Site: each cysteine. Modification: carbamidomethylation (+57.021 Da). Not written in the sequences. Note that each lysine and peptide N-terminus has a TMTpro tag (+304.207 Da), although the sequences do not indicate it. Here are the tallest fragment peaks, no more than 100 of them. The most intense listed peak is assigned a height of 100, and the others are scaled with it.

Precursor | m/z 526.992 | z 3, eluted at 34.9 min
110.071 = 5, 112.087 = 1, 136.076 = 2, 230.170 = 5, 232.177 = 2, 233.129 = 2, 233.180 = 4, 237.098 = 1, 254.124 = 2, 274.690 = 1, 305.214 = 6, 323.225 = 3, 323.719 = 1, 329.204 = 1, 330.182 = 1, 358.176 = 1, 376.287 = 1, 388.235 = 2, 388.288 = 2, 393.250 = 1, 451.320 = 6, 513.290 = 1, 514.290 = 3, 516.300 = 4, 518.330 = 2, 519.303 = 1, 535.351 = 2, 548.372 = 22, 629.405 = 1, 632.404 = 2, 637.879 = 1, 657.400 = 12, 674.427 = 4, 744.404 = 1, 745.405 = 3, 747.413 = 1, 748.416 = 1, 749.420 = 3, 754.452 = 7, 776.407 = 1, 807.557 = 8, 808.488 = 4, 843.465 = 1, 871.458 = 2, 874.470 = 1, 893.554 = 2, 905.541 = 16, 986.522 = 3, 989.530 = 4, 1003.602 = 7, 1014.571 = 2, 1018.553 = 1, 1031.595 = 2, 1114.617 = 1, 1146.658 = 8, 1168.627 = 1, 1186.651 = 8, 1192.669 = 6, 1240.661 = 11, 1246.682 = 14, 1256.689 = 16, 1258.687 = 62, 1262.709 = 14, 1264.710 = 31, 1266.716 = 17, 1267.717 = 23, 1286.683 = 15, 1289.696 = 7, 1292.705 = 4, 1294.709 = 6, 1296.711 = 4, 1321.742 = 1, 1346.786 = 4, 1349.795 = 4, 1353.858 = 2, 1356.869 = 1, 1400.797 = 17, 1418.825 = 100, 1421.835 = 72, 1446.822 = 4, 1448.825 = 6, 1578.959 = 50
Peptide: VNRPPYPK
Match confidence: highly likely
Not ruled out: none close
PTMs: only the fixed ones
Bond coverage: 5 of 7
Fragment matches:
| m/z | ion |
|---|---|
| 112.087 | imm R-NH3 |
| 136.076 | imm Y |
| 274.690 | y2 2+ |
| 305.214 | cleaved tag |
| 329.204 | b3-NH3 2+ |
| 376.287 | a1 |
| 451.320 | y1 |
| 516.300 | b6 2+ |
| 518.330 | b2 |
| 548.372 | y2 |
| 657.400 | b3-NH3 |
| 674.427 | b3 |
| 754.452 | b4-NH3 |
| 808.488 | y4 |
| 905.541 | y5 |
| 1003.602 | a6 |
| 1014.571 | b6-NH3 |
| 1031.595 | b6 |
| 1578.959 | precursor |

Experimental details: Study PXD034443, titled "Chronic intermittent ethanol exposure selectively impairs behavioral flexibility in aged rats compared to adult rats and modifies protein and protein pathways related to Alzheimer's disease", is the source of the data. Source species: Rattus norvegicus. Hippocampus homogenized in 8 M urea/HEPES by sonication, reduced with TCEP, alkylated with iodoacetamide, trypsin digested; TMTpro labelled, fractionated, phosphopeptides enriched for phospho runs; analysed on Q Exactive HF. The sample: material: hippocampus; time: aged (70 weeks old at start); tmt mix: ethanol gavage and water gavage rats; fraction: 14. Protease used: trypsin. Instrument used: Q Exactive HF.